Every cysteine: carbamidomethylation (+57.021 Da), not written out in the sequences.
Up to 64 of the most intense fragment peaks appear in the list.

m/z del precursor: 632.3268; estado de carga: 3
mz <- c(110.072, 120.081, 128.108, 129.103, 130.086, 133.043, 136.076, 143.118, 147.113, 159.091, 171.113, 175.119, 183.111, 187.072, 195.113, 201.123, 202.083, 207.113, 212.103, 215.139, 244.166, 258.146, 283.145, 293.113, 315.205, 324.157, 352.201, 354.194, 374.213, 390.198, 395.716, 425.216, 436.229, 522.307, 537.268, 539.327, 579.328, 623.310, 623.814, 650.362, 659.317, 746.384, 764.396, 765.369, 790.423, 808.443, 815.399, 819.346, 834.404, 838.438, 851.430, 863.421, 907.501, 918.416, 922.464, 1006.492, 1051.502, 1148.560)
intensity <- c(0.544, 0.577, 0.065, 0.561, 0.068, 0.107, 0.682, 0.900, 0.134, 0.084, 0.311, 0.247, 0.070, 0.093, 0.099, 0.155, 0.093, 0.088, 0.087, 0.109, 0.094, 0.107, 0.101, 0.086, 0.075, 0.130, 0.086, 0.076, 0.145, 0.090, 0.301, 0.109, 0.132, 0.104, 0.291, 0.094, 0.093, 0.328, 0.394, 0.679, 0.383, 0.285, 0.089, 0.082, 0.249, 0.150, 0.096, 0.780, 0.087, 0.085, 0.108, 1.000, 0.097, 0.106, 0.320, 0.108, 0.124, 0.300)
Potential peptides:
#1 TLHGLQPPEASNLFNEK (99%)
Molecular formula: C84H131N23O27
Precursor mass error: +0.0 ppm
Matched intensity: 44%
Backbone bonds with an ion: 13 of 16
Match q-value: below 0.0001
From protein: Plasma membrane ATPase (LHA4, Q96578)
Position in protein: 884-900
Taxon: Solanum lycopersicum
Peak assignments: y1 (147.11) | y3 (390.20) | y4 (537.27) | y6 (764.40) | y7 (851.43) | y8 (922.46) | y9 (1051.50) | y10 (1148.56) | b2 (215.14) | b3 (352.20) | b5 (522.31) | b6 (650.36) | b7²⁺ (374.21) | b12²⁺ (623.31) | y1-H2O (129.10) | y1-NH3 (130.09) | y2-H2O (258.15) | y6-H2O (746.38) | y7-NH3 (834.40) | internal PPE (324.16) | internal HGLQ (436.23) | H immonium (110.07) | F immonium (120.08) | b12²⁺ isotope (623.81)

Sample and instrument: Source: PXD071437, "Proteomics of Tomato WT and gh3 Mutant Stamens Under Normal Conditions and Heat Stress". The sample analysed here came from Solanum lycopersicum. Proteomes of tomato Micro-Tom wild type and gh3 mutant stamens are compared. Stamens from 10 mm buds were sampled under normal conditions and after 5 days of heat stress. The design tests genotype and heat effects. Conditions of this sample: strain: Micro-Tom; material: stamens from 10 mm floral buds. For digestion, trypsin was used. Analysis was carried out on Q Exactive.